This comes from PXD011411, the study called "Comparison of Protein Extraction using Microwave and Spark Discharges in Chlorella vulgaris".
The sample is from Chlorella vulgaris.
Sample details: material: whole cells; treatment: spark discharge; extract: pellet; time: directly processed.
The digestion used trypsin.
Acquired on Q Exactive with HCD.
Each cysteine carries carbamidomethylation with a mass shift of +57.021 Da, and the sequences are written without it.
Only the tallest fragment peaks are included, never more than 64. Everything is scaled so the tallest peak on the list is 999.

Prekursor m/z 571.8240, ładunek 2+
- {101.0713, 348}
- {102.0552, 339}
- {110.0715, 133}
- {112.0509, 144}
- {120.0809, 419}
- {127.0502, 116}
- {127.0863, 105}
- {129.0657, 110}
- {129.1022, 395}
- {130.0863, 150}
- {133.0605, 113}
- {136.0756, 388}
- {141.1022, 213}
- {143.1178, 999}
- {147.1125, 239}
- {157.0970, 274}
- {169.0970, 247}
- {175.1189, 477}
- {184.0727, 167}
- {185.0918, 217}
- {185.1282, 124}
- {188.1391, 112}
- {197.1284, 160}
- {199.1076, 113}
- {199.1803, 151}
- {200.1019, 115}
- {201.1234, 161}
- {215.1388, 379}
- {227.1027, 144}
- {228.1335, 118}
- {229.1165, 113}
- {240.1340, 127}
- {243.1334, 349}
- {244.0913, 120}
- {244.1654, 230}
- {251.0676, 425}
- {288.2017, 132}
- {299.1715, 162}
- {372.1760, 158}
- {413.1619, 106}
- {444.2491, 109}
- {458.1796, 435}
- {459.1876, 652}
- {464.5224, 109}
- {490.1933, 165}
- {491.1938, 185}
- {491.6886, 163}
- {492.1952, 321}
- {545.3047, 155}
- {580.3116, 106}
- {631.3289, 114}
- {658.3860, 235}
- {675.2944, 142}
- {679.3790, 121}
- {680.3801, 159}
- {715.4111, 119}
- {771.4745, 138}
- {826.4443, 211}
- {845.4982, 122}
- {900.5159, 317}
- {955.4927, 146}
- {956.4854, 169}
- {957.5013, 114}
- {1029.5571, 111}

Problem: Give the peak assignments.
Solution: 175.1189: y1+ +R, 288.2017: y2+ +I, 545.3047: y4+ +QE, 658.3860: y5+ +I, 771.4745: y6+ +I, 900.5159: y7+ +E, 1029.5571: y8+ +E, 243.1334: b2+ +LE, 372.1760: b3+ +E, 215.1388: a2+, 101.0713: Q immonium, 102.0552: E immonium

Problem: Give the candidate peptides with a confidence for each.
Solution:
1) LEEIIQEIR (99%)
Further peaks fit a co-eluting peptide: SPEFVELYR, charge 2, m/z 570.29; its peaks: 185.0918: b2+, 580.3116: y4+, 679.3790: y5+, 826.4443: y6+, 955.4927: y7+